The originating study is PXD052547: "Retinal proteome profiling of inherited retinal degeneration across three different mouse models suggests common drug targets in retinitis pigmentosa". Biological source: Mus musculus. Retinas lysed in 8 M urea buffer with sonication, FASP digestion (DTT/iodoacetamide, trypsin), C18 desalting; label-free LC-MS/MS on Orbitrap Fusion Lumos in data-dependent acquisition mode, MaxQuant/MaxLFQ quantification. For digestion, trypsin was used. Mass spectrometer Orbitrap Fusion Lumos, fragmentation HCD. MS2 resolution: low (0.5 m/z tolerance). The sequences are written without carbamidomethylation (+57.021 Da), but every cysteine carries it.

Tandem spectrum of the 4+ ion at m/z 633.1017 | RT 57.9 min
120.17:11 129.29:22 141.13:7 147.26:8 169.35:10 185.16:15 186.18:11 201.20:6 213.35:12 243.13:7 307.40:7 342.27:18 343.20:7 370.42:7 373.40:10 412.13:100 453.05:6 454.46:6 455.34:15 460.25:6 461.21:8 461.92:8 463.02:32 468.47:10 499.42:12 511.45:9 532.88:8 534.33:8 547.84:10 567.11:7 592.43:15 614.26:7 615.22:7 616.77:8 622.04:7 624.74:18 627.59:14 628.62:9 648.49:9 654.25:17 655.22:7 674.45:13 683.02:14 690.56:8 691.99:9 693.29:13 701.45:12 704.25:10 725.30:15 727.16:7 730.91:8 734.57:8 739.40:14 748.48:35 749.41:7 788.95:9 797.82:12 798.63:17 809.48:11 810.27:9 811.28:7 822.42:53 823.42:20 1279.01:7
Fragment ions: {"147.26": "y1", "454.46": "y3", "567.11": "y4", "654.25": "y5", "725.30": "y6", "822.42": "y7", "412.13": "y7 2+", "468.47": "y8 2+", "614.26": "b6", "701.45": "b7", "648.49": "b13 2+", "691.99": "b14 2+", "748.48": "b15 2+", "499.42": "b15 3+", "797.82": "b16 2+", "683.02": "b14-H2O 2+", "739.40": "b15-H2O 2+", "788.95": "b16-H2O 2+", "120.17": "F immonium", "655.22": "y5 isotope", "823.42": "y7 isotope"}
Interpretation: STKPSLSPGKPQSSLVIPASLFCK
Match confidence: firm, 99%
Alternatives: none close
Molecular formula: C113H189N29O34S | Precursor error: +4.1 ppm | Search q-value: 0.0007 | Protein: Guanylate cyclase soluble subunit alpha-1 (Gucy1a1, Q9ERL9) | Position in protein: 261-284 | Measured neutral mass: 2528.378 Da